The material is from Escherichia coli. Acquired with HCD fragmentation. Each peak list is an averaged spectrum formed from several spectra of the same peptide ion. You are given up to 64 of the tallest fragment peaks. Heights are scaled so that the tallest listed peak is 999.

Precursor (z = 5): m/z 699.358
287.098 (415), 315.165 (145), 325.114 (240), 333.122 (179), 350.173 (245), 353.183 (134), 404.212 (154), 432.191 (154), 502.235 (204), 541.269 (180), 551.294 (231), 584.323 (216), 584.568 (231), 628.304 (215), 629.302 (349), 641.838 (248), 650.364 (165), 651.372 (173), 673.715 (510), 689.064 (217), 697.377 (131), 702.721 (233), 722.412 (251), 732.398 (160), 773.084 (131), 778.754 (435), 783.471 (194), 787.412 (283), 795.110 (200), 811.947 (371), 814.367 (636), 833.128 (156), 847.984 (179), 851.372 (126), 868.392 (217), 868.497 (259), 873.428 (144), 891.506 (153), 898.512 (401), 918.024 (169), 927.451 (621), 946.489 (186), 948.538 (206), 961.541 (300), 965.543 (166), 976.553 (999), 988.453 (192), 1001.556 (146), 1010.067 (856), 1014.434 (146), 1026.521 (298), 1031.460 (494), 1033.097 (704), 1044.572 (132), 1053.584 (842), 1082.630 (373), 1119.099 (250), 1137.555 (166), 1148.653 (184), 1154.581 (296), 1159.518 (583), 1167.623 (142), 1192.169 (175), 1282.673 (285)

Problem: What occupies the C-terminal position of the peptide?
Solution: The residue is lysine (K).

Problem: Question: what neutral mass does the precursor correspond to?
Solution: 3491.754 Da, which is the difference m/z − 1.00728 multiplied by 5.

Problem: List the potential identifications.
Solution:
  GNDMISHLYQPMSPSVLNLIKQVIDASHAEGK	secure, 99%

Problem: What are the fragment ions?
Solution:
287.098  b_3
315.165  y_3-H2O
350.173  y_7 2+
404.212  y_4
541.269  y_5
628.304  y_6
641.838  y_12 2+
673.715  y_19 3+
702.721  y_20 3+
778.754  y_22 3+
811.947  y_15 2+
814.367  y_8
851.372  b_8-NH3
868.392  b_8
868.497  y_16 2+
918.024  y_17 2+
927.451  y_9
961.541  y_18 2+
1001.556  y_19-NH3 2+
1010.067  y_19 2+
1014.434  b_9-NH3
1026.521  y_10
1031.460  b_9
1044.572  y_20-H2O 2+
1053.584  y_20 2+
1119.099  y_21 2+
1137.555  y_11-NH3
1154.581  y_11
1159.518  b_10
1167.623  y_22 2+
1282.673  y_12

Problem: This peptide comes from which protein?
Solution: Phosphoenolpyruvate-protein phosphotransferase (ptsI, P08839), residues 466 to 497.

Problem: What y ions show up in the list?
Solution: y4, y5, y6, y7, y8, y9, y10, y11, y12, y15, y16, y17, y18, y19, y20, y21 and y22.